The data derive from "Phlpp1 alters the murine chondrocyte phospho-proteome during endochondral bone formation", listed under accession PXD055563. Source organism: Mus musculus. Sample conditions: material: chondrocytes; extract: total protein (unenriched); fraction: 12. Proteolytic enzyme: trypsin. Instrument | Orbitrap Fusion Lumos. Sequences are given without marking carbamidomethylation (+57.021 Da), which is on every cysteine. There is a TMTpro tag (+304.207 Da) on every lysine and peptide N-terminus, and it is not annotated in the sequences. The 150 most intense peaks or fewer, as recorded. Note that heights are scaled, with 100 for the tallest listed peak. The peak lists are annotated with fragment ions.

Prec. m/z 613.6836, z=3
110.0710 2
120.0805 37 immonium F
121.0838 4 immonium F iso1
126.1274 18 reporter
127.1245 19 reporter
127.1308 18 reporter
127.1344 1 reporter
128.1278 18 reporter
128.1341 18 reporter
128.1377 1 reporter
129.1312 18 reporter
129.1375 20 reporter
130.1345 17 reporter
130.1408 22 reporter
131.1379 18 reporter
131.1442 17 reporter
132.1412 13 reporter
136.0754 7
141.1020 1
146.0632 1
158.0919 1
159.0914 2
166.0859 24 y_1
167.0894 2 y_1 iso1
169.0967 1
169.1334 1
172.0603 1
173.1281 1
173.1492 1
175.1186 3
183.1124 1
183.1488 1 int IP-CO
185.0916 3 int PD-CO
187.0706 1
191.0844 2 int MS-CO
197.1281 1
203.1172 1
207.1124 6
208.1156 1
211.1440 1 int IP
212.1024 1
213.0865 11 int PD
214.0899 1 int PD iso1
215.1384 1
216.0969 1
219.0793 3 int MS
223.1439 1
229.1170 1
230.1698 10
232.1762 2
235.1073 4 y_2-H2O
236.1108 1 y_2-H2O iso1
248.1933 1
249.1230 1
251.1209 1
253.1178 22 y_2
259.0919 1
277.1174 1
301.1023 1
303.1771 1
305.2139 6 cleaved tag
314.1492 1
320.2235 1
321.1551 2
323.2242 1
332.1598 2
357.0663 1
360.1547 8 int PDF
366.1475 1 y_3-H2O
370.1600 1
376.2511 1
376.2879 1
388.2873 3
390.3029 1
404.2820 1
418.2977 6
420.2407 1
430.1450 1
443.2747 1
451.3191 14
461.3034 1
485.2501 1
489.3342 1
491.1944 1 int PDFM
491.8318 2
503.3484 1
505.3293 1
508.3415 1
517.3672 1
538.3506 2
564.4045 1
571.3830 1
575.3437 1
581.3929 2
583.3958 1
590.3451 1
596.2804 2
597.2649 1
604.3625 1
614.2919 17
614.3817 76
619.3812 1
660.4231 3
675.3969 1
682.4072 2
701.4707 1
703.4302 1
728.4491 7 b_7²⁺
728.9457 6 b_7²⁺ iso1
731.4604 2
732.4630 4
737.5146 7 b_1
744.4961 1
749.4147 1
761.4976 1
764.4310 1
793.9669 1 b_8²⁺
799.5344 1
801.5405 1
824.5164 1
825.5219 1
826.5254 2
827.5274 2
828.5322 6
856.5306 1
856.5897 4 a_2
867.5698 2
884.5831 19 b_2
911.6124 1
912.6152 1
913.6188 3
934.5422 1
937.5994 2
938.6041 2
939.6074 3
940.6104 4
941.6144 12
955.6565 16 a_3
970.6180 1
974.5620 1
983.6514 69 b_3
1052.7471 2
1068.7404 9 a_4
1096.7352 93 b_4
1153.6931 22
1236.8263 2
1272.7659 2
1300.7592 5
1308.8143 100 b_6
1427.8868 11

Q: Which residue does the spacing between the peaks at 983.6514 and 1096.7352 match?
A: A residue mass of 113.0841, that of leucine or isoleucine (L/I), matches the observed gap of 113.0838.

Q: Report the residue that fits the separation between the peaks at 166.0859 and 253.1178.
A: The gap is 87.0319, which matches serine (S), residue mass 87.0320.

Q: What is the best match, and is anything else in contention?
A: {"KFVIPDFMSF": "99%"}

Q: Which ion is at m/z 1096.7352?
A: At m/z 1096.7352: b_4, corresponding to the first 4 residues (KFVI), charge 1+.

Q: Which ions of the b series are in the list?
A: b1, b2, b3, b4, b6, b7 and b8.

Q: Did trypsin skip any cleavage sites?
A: 1 missed: after K1.

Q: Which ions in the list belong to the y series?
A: y1 and y2.